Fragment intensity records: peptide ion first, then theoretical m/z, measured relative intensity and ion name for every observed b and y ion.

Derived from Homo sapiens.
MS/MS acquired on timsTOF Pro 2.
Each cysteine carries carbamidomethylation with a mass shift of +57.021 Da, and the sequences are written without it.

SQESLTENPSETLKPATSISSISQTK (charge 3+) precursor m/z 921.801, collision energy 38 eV
1219.653 (52) <y12>
1166.616 (66) <y22^2>
1110.074 (75) <y21^2>
1059.550 (61) <y20^2>
938.007 (100) <y18^2>
889.390 (56) <b8>
845.965 (56) <y16^2>
775.347 (33) <b7>
750.399 (57) <y7>
663.367 (44) <y6>
646.304 (72) <b6>
545.257 (67) <b5>
432.173 (31) <b4>

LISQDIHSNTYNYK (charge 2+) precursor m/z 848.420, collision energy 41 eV
1549.728 (44) <b13>
1386.665 (54) <b12>
1272.622 (38) <b11>
1254.575 (57) <y10>
1109.559 (43) <b10>
1026.464 (74) <y8>
1008.511 (64) <b9>
894.468 (75) <b8>
889.405 (91) <y7>
807.436 (70) <b7>
802.373 (99) <y6>
587.282 (78) <y4>
557.293 (100) <b5>
442.266 (69) <b4>
424.219 (7) <y3>
310.176 (94) <y2>

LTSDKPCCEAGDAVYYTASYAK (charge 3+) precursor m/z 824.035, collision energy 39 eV
1379.648 (16) <y13>
1334.535 (44) <b12>
1308.611 (35) <y12>
1219.508 (47) <b11>
1179.007 (33) <y21^2>
1136.562 (40) <y10>
1128.483 (49) <y20^2>
1065.525 (46) <y9>
966.457 (49) <y8>
966.411 (51) <b17^2>
962.407 (29) <b8>
834.864 (19) <y15^2>
834.356 (100) <b15^2>
803.393 (42) <y7>
752.824 (50) <b14^2>
703.290 (51) <b13^2>
690.328 (62) <y13^2>
667.771 (38) <b12^2>
642.346 (15) <b6>
640.330 (49) <y6>
626.298 (27) <y11^2>
610.258 (85) <b11^2>
546.228 (78) <b9^2>
545.293 (46) <b5>
539.282 (42) <y5>
483.732 (59) <y8^2>
468.245 (44) <y4>
381.213 (48) <y3>

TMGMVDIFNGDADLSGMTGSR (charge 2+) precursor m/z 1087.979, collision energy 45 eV
1540.706 (56) <y15>
1280.554 (66) <y13>
1181.497 (55) <b11>
994.462 (48) <y10>
748.337 (81) <b7>
695.314 (76) <y7>
635.253 (49) <b6>
608.282 (72) <y6>
520.226 (61) <b5>
421.157 (100) <b4>

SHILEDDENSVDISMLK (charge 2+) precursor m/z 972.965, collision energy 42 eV
1607.747 (54) <y14>
1250.593 (60) <y11>
810.363 (67) <b7>
706.380 (83) <y6>
591.353 (77) <y5>
580.309 (53) <b5>
478.269 (96) <y4>
451.266 (100) <b4>
391.237 (86) <y3>
338.182 (87) <b3>

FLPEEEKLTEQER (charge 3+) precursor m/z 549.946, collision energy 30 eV
1290.617 (7) <y10>
1161.575 (16) <y9>
1032.532 (28) <y8>
903.489 (24) <y7>
775.394 (14) <y6>
750.881 (22) <y12^2>
737.359 (18) <b12^2>
694.339 (100) <y11^2>
662.310 (22) <y5>
645.812 (29) <y10^2>
581.291 (30) <y9^2>
561.263 (19) <y4>
516.770 (22) <y8^2>
432.220 (21) <y3>
261.160 (21) <b2>

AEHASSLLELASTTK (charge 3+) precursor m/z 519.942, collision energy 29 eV
938.458 (66) <b9>
862.488 (24) <y8>
809.415 (29) <b8>
749.404 (60) <y7>
696.331 (39) <b7>
679.370 (57) <y13^2>
620.361 (71) <y6>
583.247 (48) <b6>
507.277 (67) <y5>
496.215 (75) <b5>
436.240 (100) <y4>
409.183 (30) <b4>
349.208 (48) <y3>
248.160 (77) <y2>

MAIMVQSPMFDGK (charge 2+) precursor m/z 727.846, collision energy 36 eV
1323.644 (9) <y12>
1252.606 (10) <y11>
1251.557 (11) <b11>
1139.522 (32) <y10>
1008.482 (46) <y9>
989.462 (14) <b9>
909.413 (53) <y8>
781.355 (100) <y7>
761.368 (10) <b7>
694.323 (100) <y6>
674.336 (5) <b6>
597.270 (13) <y5>
546.278 (22) <b5>
466.230 (17) <y4>
447.209 (32) <b4>
319.161 (7) <y3>
316.169 (52) <b3>
204.134 (12) <y2>
203.085 (24) <b2>

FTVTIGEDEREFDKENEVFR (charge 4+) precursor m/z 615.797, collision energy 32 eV
1056.995 (28) <y17^2>
1006.471 (35) <y16^2>
949.929 (100) <y15^2>
921.479 (18) <y7>
799.384 (43) <y12^2>
793.384 (58) <y6>
734.863 (24) <y11^2>
664.341 (40) <y5>
656.812 (37) <y10^2>
550.298 (47) <y4>
449.239 (47) <b4>
421.256 (29) <y3>
249.123 (43) <b2>

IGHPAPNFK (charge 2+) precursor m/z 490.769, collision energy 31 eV
867.447 (100) <y8>
810.426 (50) <y7>
687.357 (56) <b7>
673.367 (77) <y6>
576.314 (39) <y5>
505.277 (47) <y4>
476.262 (50) <b5>
408.224 (69) <y3>
405.224 (58) <b4>
308.172 (77) <b3>